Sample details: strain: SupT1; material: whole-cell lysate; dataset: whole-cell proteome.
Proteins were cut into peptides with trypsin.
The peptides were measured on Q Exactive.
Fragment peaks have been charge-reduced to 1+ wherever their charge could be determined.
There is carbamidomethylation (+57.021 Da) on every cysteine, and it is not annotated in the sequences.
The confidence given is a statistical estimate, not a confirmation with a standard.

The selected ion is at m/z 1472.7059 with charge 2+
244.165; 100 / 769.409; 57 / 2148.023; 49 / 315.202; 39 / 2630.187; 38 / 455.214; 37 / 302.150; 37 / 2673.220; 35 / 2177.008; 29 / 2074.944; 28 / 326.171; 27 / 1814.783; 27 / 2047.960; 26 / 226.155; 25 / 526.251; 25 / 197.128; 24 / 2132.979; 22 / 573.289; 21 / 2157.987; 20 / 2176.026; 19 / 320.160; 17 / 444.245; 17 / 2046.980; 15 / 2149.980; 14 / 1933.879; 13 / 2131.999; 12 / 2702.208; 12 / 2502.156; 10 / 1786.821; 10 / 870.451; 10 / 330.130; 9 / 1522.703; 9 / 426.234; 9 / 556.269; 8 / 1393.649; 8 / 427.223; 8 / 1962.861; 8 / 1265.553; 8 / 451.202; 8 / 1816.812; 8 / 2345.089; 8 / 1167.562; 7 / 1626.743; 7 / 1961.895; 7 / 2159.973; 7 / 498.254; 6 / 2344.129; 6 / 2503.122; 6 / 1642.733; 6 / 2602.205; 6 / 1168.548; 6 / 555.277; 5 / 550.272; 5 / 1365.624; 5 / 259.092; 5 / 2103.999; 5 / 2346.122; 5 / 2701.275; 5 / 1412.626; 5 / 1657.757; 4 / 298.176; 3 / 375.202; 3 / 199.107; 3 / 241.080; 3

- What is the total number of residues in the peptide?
  Residues: 26.

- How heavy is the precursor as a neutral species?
  2943.397 Da, from (m/z − 1.00728) × 2.

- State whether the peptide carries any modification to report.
  No, none.

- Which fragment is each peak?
  y(2) 244.165, y(3) 315.202, y(4) 444.245, y(5) 573.289, y(7) 769.409, y(8) 870.451, b(3) 320.160, b(4) 451.202, b(5) 550.272, b(11) 1167.562, b(13) 1393.649, b(14) 1522.703, b(16) 1814.783, b(17) 1961.895, b(18) 2074.944, b(19) 2176.026, b(23) 2630.187, b(24) 2701.275, y(2)-18 226.155, y(3)-17 298.176, y(4)-18 426.234, y(4)-17 427.223, y(5)-18 555.277, y(5)-17 556.269, b(3)-18 302.150, b(19)-18 2157.987, a(16) 1786.821, a(17) 1933.879, a(19) 2148.023, a(23) 2602.205, internal PV 197.128, internal TP 199.107, internal EE-18 241.080, internal EE 259.092, internal PVE 326.171, internal EEA 330.130, internal PVEE 455.214, internal PVEEA 526.251

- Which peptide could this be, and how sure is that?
  1. ATFMVGSYGPRPEEYEFLTPVEEAPK | 0.99